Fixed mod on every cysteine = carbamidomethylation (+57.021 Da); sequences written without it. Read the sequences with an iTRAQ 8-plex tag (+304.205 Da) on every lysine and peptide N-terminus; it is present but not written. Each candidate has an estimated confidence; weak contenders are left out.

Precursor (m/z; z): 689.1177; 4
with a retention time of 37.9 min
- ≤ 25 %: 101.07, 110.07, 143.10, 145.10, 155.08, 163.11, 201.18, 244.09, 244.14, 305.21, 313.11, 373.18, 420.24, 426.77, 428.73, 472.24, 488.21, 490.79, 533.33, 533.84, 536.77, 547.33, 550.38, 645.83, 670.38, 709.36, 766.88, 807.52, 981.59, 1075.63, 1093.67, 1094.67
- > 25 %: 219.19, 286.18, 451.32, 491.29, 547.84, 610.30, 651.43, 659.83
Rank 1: DIHGESFEVVDQSAQGVTVK [confident]
Share of listed intensity explained: 56%; Bonds covered: 14 of 19; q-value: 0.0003; Protein: Glucosidase II subunit alpha (C7M84_001073, A0A3R7PRD0); Protein's organism: Penaeus vannamei; Observed mass: 2752.442 Da; Order not fixed by the main ion series: G4-E5, F7-E8, S13-Q15, G16-V17
Assignments:
101.07  imm(Q)
110.07  imm(H)
244.09  int(DQ)
305.21  cleaved tag
420.24  b1
428.73  b5(2+)
451.32  y1
472.24  b6(2+)
533.33  b2
536.77  b7-H2O(2+)
547.33  y8(2+)
550.38  y2
610.30  b8(2+)
651.43  y3
659.83  b9(2+)
670.38  b3
709.36  b10(2+)
766.88  b11(2+)
807.52  y5
1075.63  y8-H2O

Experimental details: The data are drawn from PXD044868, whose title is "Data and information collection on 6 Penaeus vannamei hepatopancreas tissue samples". Species: Penaeus vannamei. Recorded for this sample: material: hepatopancreas; treatment: white spot syndrome virus infection; time: 12 h post infection. Cleavage enzyme: trypsin. Data acquired on Q Exactive HF.